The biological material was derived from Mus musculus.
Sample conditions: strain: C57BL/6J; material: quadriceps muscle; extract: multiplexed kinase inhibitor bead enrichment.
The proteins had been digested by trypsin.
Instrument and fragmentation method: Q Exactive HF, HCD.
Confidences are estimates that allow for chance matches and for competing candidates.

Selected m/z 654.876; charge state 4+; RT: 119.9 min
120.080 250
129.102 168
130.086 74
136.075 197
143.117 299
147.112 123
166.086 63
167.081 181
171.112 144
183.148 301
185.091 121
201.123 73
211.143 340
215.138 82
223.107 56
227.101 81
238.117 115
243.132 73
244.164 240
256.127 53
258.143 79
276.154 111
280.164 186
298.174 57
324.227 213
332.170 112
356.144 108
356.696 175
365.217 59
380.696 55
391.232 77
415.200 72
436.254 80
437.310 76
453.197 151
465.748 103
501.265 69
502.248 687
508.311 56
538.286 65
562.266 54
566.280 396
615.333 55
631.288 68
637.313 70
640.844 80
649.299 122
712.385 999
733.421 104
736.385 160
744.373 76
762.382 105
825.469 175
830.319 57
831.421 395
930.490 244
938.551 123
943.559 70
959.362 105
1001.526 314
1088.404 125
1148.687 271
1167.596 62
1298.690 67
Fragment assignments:
ion	m/z
y1 +K	147.112
y2 +E	276.154
y4 +PE	502.248
y5 +L	615.333
y6 +P	712.385
y6 2+	356.696
y7 +L	825.469
y8 +L	938.551
y10 +PL	1148.687
b2 +AV	171.112
b4 +PP	365.217
b7 +EEI	736.385
b9 +PP	930.490
b10 +A	1001.526
y1-H2O	129.102
y1-NH3	130.086
y2-H2O	258.143
a2	143.117
int. PS-H2O	167.081
int. IP-CO	183.148
int. PS	185.091
int. SI	201.123
int. IP	211.143
int. EI-CO	215.138
int. PE	227.101
int. APS-H2O	238.117
int. EI	243.132
int. APS	256.127
int. PSI-H2O	280.164
int. PSI	298.174
int. IPL	324.227
int. PEE	356.144
int. PPAVA	436.254
int. IPLL	437.310
int. PPEE	453.197
int. PSIPL	508.311
int. PPEEI	566.280
Proposed peptides: {"AVPPEEIPPAVAPSIPLLLPLPEEK": "very high"}
Chemical formula: C124H202N26O35; Monoisotopic mass: 2615.4826 Da; Matched intensity: 71%; Cleavages seen: 13 of 24; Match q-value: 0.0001; Protein's organism: Mus musculus; Observed mass: 2615.475 Da; Residues whose order the peaks leave open: A1-V2, E5-I7, V11-I15, P16-L17, P22-E23